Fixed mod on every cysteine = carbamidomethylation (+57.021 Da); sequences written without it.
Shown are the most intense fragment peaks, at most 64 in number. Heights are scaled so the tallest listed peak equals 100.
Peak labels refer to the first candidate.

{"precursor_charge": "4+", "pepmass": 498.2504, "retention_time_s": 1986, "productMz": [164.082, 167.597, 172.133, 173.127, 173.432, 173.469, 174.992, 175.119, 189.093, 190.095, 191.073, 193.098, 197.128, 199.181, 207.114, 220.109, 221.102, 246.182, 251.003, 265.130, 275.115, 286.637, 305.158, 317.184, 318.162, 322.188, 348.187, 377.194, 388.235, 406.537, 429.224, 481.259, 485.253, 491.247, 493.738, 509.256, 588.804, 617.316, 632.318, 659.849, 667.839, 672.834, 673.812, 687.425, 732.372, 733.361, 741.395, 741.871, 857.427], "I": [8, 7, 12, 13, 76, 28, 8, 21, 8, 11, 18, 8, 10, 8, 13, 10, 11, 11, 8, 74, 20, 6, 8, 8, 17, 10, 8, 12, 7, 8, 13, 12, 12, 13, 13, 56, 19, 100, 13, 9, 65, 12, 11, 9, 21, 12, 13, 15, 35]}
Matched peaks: {"y9^2": 617.316, "b2": 265.130, "y10^2": 667.839, "b4": 509.256, "y6": 857.427, "y11-H2O^2": 732.372, "y1": 175.119, "y8^2": 588.804, "y6^2": 429.224, "y4": 632.318, "b4-H2O": 491.247, "y3": 485.253, "internal-GYR": 377.194, "a4": 481.259, "y2": 322.188, "b1": 164.082, "y2-NH3": 305.158}
Sequence: [Delta:H(2)C(2)]-HTPFFTGYRPQFYFR
Assignment confidence: 0.90
Other candidates: none found
Source protein: Elongation factor Tu (tuf, Q8R603) | Taxon: Fusobacterium nucleatum | Order not shown by the fragments: P3-F4, Y8-R9, P10-Q11

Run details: Source organism: Fusobacterium nucleatum subsp. nucleatum ATCC 23726. Conditions of this sample: strain: ATCC 23726. Protein digestion was performed with trypsin. These are HCD spectra acquired on Orbitrap Fusion.